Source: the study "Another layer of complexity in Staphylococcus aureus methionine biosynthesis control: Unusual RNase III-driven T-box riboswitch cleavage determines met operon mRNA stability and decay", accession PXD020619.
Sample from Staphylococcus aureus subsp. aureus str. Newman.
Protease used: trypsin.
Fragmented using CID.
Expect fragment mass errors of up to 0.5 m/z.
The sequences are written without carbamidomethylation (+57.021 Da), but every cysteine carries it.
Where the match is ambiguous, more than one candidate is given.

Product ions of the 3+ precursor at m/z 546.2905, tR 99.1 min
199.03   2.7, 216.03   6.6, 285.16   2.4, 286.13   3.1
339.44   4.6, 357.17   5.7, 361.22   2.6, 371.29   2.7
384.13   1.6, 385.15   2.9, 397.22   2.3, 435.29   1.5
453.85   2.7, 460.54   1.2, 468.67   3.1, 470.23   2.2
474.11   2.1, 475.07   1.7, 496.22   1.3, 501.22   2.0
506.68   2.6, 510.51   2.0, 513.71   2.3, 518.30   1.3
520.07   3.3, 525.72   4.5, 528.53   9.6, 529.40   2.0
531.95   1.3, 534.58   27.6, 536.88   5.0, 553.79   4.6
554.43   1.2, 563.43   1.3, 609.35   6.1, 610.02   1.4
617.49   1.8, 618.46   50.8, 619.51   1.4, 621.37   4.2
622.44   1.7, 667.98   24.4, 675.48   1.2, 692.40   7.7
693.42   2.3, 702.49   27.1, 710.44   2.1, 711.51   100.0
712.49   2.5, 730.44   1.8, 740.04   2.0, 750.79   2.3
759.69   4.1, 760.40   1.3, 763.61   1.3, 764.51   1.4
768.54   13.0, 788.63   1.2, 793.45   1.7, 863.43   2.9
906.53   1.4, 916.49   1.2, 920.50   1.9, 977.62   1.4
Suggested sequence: TNSVESLLDDKFIR
Certainty: 0.99
Chemical formula: C71H117N19O25 | Precursor mass error: +1.8 ppm | Intensity explained: 64% | Backbone bonds with an ion: 8 of 13 | Stretches of unproven order: D9-R14
Marked peaks:
m/z 199.03: b2-NH3
m/z 216.03: b2
m/z 285.16: b3-H2O
m/z 286.13: b3-NH3
m/z 385.15: b4-NH3
m/z 397.22: y6++
m/z 453.85: y7++
m/z 510.51: y8++
m/z 528.53: b10-H2O++
m/z 553.79: y9++
m/z 618.46: y10++
m/z 667.98: y11++
m/z 702.49: y12-H2O++
m/z 711.51: y12++
m/z 768.54: y13++